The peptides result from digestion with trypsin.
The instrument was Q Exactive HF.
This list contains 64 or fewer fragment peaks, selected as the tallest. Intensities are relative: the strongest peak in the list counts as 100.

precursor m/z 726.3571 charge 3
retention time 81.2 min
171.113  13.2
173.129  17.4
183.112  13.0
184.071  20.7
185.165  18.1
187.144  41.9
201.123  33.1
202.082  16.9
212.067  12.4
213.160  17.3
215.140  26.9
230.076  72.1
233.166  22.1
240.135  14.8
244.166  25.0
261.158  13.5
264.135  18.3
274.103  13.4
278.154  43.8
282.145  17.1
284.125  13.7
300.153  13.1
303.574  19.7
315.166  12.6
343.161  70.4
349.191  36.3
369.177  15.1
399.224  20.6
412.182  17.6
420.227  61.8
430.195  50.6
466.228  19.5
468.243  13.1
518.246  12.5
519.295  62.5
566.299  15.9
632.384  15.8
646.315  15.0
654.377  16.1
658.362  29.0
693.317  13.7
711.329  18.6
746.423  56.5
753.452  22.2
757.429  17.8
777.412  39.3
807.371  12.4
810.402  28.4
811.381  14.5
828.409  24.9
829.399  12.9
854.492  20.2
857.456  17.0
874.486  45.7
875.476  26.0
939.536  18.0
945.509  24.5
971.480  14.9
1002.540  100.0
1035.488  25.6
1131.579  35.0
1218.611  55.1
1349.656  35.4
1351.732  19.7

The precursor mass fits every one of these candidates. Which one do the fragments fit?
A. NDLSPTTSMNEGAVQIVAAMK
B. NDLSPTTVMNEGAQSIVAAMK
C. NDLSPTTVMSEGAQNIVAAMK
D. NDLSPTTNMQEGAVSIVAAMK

Answer: C
In terms of matched b and y ions, the counts are 8 for A, 11 for B, 17 for C and 8 for D.

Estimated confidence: 99%
Peak labels: 278.15 [y2] | 349.19 [y3] | 420.23 [y4] | 519.30 [y5] | 632.38 [y6] | 746.42 [y7] | 874.49 [y8] | 945.51 [y9] | 1002.54 [y10] | 1131.58 [y11] | 566.30 [y11++] | 1218.61 [y12] | 1349.66 [y13] | 230.08 [b2] | 343.16 [b3] | 430.20 [b4] | 828.41 [b8] | 857.46 [y8-NH3] | 212.07 [b2-H2O] | 412.18 [b4-H2O] | 711.33 [b7-H2O] | 810.40 [b8-H2O] | 811.38 [b8-NH3] | 202.08 [a2] | 315.17 [a3] | 171.11 [internal VA] | 173.13 [internal LS-CO] | 183.11 [internal LS-H2O] | 185.17 [internal IV-CO] | 201.12 [internal LS] | 213.16 [internal IV] | 274.10 [internal SEG] | 282.15 [internal PTT-H2O] | 300.15 [internal PTT] | 399.22 [internal LSPT]